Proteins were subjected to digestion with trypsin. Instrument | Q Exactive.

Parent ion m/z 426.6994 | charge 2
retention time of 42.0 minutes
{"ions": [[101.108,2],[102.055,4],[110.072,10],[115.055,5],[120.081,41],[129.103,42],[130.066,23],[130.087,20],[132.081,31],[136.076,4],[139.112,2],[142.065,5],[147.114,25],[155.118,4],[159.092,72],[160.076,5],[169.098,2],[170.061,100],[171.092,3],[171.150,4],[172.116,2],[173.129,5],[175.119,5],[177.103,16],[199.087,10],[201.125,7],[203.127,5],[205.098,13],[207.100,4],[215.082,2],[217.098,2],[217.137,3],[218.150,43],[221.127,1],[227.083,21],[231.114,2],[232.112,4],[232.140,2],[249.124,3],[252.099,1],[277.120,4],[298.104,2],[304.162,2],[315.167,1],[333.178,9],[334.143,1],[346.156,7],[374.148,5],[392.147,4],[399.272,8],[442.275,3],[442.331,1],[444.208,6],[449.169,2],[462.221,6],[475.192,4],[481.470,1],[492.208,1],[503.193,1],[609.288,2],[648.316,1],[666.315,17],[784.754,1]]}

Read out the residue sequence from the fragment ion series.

Precursor m/z = 426.6994, charge = 2+, neutral mass = 851.384 Da.

The y ions, taken from the C-terminus, build up from water plus a proton (19.018):
y1 147.114: +128.096 = K
y2 218.150: +71.036 = A
y3 333.178: +115.028 = D
y4 462.221: +129.043 = E
y5 609.288: +147.067 = F
y6 666.315: +57.027 = G
Final y -> MH+: 186.08 = W

The matched peptide reads WGFEDAK and has a calculated mass of 851.381 Da.

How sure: near certain
Peaks accounted for:
y1: 147.11
y2: 218.15
y3: 333.18
y4: 462.22
y5: 609.29
y6: 666.32
y1-H2O: 129.10
y1-NH3: 130.09
y2-NH3: 201.13
y3-H2O: 315.17
y4-H2O: 444.21
GFE internal: 334.14
FED internal: 392.15
GFED internal: 449.17
immonium K: 101.11
immonium E: 102.06
immonium F: 120.08
immonium W: 159.09